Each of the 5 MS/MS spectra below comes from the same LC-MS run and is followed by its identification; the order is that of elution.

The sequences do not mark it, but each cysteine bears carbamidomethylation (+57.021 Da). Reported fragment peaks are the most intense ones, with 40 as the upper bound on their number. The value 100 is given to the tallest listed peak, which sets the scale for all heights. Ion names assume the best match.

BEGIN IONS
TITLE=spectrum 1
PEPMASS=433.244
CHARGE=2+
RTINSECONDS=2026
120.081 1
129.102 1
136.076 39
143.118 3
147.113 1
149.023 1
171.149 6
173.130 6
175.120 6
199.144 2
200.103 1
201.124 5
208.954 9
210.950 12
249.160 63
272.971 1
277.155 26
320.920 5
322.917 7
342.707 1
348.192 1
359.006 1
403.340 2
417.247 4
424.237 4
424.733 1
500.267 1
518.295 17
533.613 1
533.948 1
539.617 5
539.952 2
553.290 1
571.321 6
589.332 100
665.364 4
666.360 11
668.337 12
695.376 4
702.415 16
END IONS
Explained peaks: 589.332 -> y5 | 249.160 -> a2 | 136.076 -> imm Y | 277.155 -> b2 | 518.295 -> y4 | 702.415 -> y6 | 571.321 -> y5-H2O | 175.120 -> y1 | 417.247 -> y3 | 424.237 -> p-H2O 2+ | 348.192 -> b3 | 342.707 -> y6-H2O 2+ | 424.733 -> p-NH3 2+
Match: YLATLER [0.99]

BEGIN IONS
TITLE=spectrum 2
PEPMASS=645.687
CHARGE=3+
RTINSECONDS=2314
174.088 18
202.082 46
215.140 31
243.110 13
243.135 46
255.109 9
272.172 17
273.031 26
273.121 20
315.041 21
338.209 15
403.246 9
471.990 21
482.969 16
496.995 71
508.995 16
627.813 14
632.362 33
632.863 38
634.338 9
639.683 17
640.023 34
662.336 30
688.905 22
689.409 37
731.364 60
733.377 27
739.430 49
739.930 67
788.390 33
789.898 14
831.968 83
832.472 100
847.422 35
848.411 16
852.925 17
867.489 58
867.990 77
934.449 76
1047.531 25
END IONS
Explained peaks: 832.472 -> y15 2+ iso1 | 831.968 -> y15 2+ | 867.990 -> y16 2+ iso1 | 739.930 -> y13 2+ iso1 | 867.489 -> y16 2+ | 739.430 -> y13 2+ | 202.082 -> b2 | 632.863 -> y11 2+ iso1 | 689.409 -> y12 2+ iso1 | 640.023 -> p-H2O 3+ iso1 | 632.362 -> y11 2+ | 688.905 -> y12 2+ | 273.121 -> b3 | 174.088 -> a2 | 639.683 -> p-H2O 3+ | 272.172 -> y2 | 255.109 -> b3-H2O
Match: NSAGQTLSAVQLHVKEPR [0.90]

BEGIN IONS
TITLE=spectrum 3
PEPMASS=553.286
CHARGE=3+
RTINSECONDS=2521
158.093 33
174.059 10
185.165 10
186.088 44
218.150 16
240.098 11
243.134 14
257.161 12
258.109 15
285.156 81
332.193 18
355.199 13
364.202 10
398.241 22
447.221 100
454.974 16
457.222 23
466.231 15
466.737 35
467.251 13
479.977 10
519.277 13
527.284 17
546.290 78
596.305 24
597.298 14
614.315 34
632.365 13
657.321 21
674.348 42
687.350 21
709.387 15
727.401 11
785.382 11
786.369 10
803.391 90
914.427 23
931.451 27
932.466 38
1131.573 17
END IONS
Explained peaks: 447.221 -> y4 | 803.391 -> y7 | 285.156 -> b3 | 546.290 -> y5 | 186.088 -> b2 | 674.348 -> y6 | 614.315 -> b6 | 158.093 -> a2 | 931.451 -> y8 | 596.305 -> b6-H2O | 457.222 -> y8-H2O 2+ | 914.427 -> y8-NH3 | 398.241 -> b4 | 687.350 -> y12 2+ | 657.321 -> y6-NH3 | 332.193 -> y3 | 1131.573 -> y10 | 527.284 -> b5 | 218.150 -> y2 | 709.387 -> b7-H2O | 466.231 -> y8 2+ | 258.109 -> internal QE | 243.134 -> internal IE | 257.161 -> a3 | 240.098 -> internal QE-H2O | 785.382 -> y7-H2O | 727.401 -> b7 | 786.369 -> y7-NH3
Match: NAVIESLQEQVN[+0.9840]NAK [0.90]; or NAVIESLQEQVNN[+0.9840]AK [0.10]
Same sequence; the site is what is uncertain.

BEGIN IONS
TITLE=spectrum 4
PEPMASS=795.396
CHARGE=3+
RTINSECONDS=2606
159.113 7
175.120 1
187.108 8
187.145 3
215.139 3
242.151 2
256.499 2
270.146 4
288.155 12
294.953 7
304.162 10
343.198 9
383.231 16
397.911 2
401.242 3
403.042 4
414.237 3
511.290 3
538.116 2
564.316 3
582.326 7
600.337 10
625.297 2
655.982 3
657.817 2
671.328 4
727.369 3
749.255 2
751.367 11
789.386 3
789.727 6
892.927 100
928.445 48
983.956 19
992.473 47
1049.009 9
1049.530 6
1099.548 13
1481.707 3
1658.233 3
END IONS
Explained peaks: 892.927 -> y16 2+ | 928.445 -> y17 2+ | 992.473 -> y18 2+ | 983.956 -> y18-NH3 2+ | 383.231 -> b4-H2O | 1099.548 -> y20 2+ | 288.155 -> b3 | 751.367 -> y13 2+ | 304.162 -> y2 | 600.337 -> b6 | 343.198 -> internal TIQ | 1049.009 -> y19 2+ | 187.108 -> b2 | 582.326 -> b6-H2O | 159.113 -> a2 | 789.727 -> p-NH3 3+ | 270.146 -> b3-H2O | 401.242 -> b4 | 789.386 -> p-H2O 3+ | 215.139 -> internal TI | 187.145 -> internal TI-CO | 414.237 -> internal TIQA | 511.290 -> b5-H2O | 242.151 -> internal IQ | 175.120 -> y1
Match: SVTIQAPGEPLLDNESTRGDER [0.90]

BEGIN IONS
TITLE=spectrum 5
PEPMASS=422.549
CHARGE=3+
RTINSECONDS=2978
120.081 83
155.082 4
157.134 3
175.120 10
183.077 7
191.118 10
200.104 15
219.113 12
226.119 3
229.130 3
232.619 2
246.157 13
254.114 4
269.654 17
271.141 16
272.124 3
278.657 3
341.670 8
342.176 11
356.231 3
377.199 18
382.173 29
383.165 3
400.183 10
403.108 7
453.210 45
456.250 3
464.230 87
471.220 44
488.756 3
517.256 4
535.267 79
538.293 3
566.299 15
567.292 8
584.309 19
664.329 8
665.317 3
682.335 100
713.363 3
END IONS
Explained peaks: 682.335 -> y6 | 464.230 -> y4 | 120.081 -> imm F | 535.267 -> y5 | 453.210 -> b5-H2O | 471.220 -> b5 | 382.173 -> b4-H2O | 584.309 -> b6 | 377.199 -> y3 | 271.141 -> internal AAQ | 566.299 -> b6-H2O | 200.104 -> internal AQ | 246.157 -> y2 | 219.113 -> internal FA | 342.176 -> internal AAQA | 175.120 -> y1 | 400.183 -> b4 | 191.118 -> internal FA-CO | 341.670 -> y6 2+ | 664.329 -> y6-H2O | 183.077 -> b2-H2O | 517.256 -> y5-H2O | 254.114 -> b3-H2O | 665.317 -> y6-NH3 | 488.756 -> y9-H2O 2+ | 713.363 -> b7-H2O | 229.130 -> y2-NH3 | 272.124 -> b3 | 232.619 -> y4 2+
Match: EAAQAIFASMAR [0.99]

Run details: The sample comes from Homo sapiens. Protein digestion was performed with trypsin. Fragmentation technique: HCD.